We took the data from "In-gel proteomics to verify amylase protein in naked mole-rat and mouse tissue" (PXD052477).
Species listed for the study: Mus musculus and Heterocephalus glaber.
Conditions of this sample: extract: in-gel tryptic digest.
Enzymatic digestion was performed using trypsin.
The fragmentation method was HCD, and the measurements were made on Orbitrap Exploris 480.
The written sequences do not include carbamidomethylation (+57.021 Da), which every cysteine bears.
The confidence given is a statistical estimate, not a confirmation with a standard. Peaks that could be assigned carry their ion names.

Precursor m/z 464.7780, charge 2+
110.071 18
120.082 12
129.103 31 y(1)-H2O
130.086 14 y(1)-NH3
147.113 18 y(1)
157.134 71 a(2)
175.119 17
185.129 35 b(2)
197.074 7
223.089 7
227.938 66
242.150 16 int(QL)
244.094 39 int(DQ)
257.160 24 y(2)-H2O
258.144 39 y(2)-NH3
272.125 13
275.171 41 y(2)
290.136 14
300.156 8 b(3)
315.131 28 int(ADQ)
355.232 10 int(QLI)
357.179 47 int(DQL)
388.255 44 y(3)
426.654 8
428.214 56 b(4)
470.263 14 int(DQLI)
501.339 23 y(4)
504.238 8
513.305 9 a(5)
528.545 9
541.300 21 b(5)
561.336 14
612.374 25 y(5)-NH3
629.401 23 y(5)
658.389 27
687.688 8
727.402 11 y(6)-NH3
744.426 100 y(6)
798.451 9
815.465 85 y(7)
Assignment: LADQLIQK
Assignment confidence: firm
Modified residues: none; Chemical formula: C41H73N11O13; Calculated mass: 927.5389 Da; Mass error: +2.7 ppm; From protein: Cysteine desulfurase (Nfs1, G5B845); Organism: Heterocephalus glaber; Order not fixed by the main ion series: none